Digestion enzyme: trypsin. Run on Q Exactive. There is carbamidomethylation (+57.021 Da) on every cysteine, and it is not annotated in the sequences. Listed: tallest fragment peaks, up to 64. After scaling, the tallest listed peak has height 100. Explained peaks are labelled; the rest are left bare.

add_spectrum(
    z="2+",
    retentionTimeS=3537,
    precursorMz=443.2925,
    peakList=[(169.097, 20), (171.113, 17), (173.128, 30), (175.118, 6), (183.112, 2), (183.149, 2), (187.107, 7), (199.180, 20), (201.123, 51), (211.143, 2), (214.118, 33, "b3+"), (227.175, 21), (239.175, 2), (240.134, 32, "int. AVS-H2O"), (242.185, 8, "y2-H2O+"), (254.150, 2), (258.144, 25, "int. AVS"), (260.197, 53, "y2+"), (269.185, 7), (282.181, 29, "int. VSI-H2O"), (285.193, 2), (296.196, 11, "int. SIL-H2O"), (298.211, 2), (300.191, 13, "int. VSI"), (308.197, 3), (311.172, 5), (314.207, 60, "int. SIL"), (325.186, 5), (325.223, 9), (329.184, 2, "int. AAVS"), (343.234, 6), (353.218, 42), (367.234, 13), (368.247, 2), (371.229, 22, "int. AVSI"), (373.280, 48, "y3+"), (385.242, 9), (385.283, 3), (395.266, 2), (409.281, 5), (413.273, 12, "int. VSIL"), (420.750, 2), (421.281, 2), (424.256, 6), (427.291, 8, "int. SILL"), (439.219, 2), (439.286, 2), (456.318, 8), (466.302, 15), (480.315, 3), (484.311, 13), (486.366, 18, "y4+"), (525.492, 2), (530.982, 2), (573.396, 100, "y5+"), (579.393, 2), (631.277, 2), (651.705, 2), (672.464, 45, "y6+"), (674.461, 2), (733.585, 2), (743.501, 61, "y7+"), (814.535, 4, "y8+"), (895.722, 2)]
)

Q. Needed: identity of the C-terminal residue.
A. K, that is, lysine.

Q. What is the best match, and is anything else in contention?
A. AAAVSILLK
Certainty: very high

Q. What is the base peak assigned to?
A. The annotation at m/z 573.396 is y5+, which stands for the last 5 residues (SILLK), charge 1+.

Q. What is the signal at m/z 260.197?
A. The annotation at m/z 260.197 is y2+, which stands for the last 2 residues (LK), charge 1+.

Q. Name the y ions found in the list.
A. y2, y3, y4, y5, y6, y7 and y8.

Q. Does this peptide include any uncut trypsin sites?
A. No, none.